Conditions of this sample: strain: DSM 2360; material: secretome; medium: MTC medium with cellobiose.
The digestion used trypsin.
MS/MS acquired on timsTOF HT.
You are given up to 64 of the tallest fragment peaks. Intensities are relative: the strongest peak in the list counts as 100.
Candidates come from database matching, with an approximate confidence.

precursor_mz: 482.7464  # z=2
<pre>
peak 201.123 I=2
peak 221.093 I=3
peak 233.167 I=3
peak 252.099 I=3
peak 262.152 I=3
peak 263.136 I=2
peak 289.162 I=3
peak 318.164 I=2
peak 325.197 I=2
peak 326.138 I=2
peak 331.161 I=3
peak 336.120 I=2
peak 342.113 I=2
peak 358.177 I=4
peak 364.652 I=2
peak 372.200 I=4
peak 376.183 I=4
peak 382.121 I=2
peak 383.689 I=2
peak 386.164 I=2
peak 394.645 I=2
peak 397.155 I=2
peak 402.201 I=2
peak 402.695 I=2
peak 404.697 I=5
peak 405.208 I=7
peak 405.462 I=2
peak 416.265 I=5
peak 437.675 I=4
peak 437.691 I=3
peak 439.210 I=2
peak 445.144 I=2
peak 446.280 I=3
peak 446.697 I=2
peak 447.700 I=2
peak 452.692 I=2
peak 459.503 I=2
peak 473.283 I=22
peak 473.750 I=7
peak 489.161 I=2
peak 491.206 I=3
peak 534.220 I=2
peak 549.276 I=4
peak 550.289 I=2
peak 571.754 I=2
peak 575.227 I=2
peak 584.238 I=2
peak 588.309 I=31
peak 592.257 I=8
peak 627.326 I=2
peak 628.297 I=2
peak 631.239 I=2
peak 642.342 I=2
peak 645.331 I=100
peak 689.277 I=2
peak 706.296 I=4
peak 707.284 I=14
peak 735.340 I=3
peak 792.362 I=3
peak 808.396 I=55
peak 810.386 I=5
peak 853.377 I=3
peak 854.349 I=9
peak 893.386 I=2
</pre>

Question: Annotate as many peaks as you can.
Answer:
416.265 → y4
473.283 → y5 +G
588.309 → y6 +N[Deamidated]
645.331 → y7 +G
808.396 → y8 +Y
404.697 → y8++
221.093 → int YG
336.120 → int YGN[Deamidated]

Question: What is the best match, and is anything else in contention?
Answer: GVYGN[Deamidated]GGLAR
How sure: almost certain
Other contenders: n/a

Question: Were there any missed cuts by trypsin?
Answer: None were missed.

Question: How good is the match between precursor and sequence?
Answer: The theoretical value, m/z 482.7460, yields a relative error of +0.9 ppm.